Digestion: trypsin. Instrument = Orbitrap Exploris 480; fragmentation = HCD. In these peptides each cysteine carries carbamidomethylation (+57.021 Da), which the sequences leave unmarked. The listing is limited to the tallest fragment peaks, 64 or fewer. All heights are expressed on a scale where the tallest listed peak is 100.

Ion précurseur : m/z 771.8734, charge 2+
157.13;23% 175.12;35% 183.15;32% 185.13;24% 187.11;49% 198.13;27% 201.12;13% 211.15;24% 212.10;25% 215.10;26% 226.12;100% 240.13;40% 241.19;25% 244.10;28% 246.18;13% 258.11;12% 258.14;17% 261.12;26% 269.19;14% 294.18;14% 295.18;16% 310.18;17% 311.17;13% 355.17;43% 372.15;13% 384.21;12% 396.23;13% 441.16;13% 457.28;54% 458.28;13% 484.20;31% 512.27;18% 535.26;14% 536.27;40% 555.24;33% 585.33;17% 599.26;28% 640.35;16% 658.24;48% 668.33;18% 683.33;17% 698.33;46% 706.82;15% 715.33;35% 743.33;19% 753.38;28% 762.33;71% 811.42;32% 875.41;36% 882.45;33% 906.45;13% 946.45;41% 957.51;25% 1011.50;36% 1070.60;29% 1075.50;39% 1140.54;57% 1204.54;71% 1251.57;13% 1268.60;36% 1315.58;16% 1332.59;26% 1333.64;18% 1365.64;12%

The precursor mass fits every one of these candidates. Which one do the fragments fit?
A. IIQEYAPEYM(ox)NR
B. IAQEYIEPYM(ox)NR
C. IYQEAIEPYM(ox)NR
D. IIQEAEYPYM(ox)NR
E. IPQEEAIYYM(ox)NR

It is E, IPQEEAIYYM(ox)NR. b and y ions matched in the spectrum: 3 for A, 4 for B, 3 for C, 3 for D and 11 for E.

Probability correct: 99%
Fragment matches:
175.12 y1
183.15 a2
211.15 b2
484.20 int PQEE
555.24 int PQEEA
599.26 y4
668.33 b6
683.33 y11-CH4SO++
698.33 y5-CH4SO
706.82 y11-NH3++
715.33 y11++
762.33 y5
811.42 y6-CH4SO
875.41 y6
882.45 y7-CH4SO
946.45 y7
1011.50 y8-CH4SO
1075.50 y8
1140.54 y9-CH4SO
1204.54 y9
1268.60 y10-CH4SO
1315.58 y10-NH3
1332.59 y10